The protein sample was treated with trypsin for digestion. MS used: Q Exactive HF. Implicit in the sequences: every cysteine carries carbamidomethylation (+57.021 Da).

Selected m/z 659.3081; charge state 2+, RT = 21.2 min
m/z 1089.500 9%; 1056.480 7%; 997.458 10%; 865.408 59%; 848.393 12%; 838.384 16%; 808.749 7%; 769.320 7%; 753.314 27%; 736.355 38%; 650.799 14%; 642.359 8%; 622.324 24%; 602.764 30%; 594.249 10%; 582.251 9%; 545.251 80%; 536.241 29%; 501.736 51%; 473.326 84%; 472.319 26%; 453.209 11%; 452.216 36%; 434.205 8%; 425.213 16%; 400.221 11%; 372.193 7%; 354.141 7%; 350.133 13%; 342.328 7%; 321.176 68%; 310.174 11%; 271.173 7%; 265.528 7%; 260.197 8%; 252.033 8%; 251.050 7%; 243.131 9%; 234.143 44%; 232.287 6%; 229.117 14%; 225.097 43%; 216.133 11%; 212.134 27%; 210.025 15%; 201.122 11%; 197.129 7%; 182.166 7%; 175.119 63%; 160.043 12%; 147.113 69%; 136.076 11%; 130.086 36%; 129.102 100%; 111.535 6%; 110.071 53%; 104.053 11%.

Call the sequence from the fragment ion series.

Neutral precursor mass: 1316.602 Da, from m/z 659.3081 at charge 2+.

y series | from C-terminus | start H2O + H+ (19.018):
y1 147.113: +128.095 = K
y2 234.143: +87.030 = S
y3 321.176: +87.033 = S
y4 452.216: +131.040 = M
y6 622.324: +170.108 = a gap, perhaps A + V, or G + L/I
y7 736.355: +114.031 = N
y8 865.408: +129.053 = E
y10 1089.500: +224.092 = a gap, perhaps H + S
From the final y ion to the full peptide (MH+): 228.11 = a gap, perhaps D + L/I, or E + V, or M + P

b ladder, read from the N-terminal end, beginning with a proton (1.007):
b2 229.117: +228.110 = a gap, perhaps D + L/I, or E + V, or M + P
b4 453.209: +224.092 = a gap, perhaps H + S
b5 582.251: +129.042 = E
b7 753.314: +171.063 = a gap, perhaps G + N

The complement of y 622.324 lies 57.02 from b 753.314: G
The complement of y 452.216 lies 113.09 from b 753.314: L/I

These steps get as far as <228.110><224.092>ENGLMSSK, leaving the gaps open. L is written for L/I.

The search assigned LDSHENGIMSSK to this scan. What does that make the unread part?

LD accounts for the 228.110 gap (calc. 228.111).
SH accounts for the 224.092 gap (calc. 224.091).
The peptide's calculated mass is 1316.603 Da.

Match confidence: 99%
Fragment matches: {"M immonium": 104.053, "H immonium": 110.071, "y1-H2O": 129.102, "y1-NH3": 130.086, "y1": 147.113, "a2": 201.122, "y2-H2O": 216.133, "internal SH": 225.097, "b2": 229.117, "y2": 234.143, "y3": 321.176, "internal SHE": 354.141, "a4": 425.213, "y4-H2O": 434.205, "y4": 452.216, "b4": 453.209, "y9^2": 501.736, "y10-H2O^2": 536.241, "y10^2": 545.251, "b5": 582.251, "y11-NH3^2": 594.249, "y11^2": 602.764, "y6": 622.324, "precursor-NH3^2": 650.799, "y7": 736.355, "b7": 753.314, "b8-H2O": 848.393, "y8": 865.408, "y10": 1089.500}